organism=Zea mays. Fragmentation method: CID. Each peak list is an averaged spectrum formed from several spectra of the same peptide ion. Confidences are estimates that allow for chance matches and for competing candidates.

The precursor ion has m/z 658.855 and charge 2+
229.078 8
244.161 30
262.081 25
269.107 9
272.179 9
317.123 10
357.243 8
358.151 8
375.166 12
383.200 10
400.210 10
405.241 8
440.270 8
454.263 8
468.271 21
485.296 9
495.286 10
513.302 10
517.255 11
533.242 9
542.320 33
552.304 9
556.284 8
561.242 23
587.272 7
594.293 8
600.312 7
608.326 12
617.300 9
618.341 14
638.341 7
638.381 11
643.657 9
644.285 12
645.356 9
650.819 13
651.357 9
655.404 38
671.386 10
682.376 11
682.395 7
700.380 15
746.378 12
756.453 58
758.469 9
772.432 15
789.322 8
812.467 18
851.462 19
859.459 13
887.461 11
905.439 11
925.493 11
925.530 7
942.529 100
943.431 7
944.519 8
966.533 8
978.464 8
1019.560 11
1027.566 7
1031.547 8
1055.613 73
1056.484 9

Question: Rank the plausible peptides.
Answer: TC(+57.02)LWTIGQIPK (confidence 99%)

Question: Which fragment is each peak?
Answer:
- y8, 942.53
- y9, 1055.61
- y7, 756.45
- y6, 655.40
- y5, 542.32
- y2, 244.16
- b2, 262.08
- b4, 561.24
- y4-NH3, 468.27
- b3, 375.17
- y10²⁺, 608.33
- b5-H2O, 644.29
- y8-NH3, 925.49
- y6-NH3, 638.38
- internal-TIGQ, 400.21
- b9-NH3, 1056.48
- y4, 485.30
- a4, 533.24
- y3, 357.24
- b8-NH3, 943.43

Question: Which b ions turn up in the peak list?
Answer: b2, b3 and b4.